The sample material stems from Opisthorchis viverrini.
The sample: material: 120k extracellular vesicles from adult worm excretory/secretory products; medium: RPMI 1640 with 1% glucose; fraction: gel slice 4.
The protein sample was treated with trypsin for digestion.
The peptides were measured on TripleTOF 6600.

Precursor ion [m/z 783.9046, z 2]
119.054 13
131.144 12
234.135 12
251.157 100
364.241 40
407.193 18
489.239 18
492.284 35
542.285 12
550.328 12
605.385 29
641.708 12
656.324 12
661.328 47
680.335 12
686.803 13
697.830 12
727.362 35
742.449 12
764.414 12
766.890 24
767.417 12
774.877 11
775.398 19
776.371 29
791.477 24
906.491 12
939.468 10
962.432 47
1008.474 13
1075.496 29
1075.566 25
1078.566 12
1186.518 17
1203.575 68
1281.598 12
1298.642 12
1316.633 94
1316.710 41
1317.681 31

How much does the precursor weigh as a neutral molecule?
Evaluating 2 × (m/z − 1.00728) gives 1565.795 Da.

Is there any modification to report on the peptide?
The answer is no.

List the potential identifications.
- LHLQLWDTAGQER (0.95)

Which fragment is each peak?
364.241 b3, 489.239 y4, 492.284 b4, 605.385 b5, 661.328 y6, 727.362 y12++, 775.398 parent-NH3++, 906.491 b7, 962.432 y8, 1075.496 y9, 1078.566 b9, 1203.575 y10, 1298.642 y11-H2O

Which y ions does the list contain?
y4, y6, y8, y9, y10 and y12.

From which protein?
Ras family protein (X801_10883, A0A1S8WFZ7), residues 79 to 91 (shared; other genes: 1).

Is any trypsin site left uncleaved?
It has none.

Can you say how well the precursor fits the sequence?
The mass error is -0.3 ppm, as the calculated m/z is 783.9048.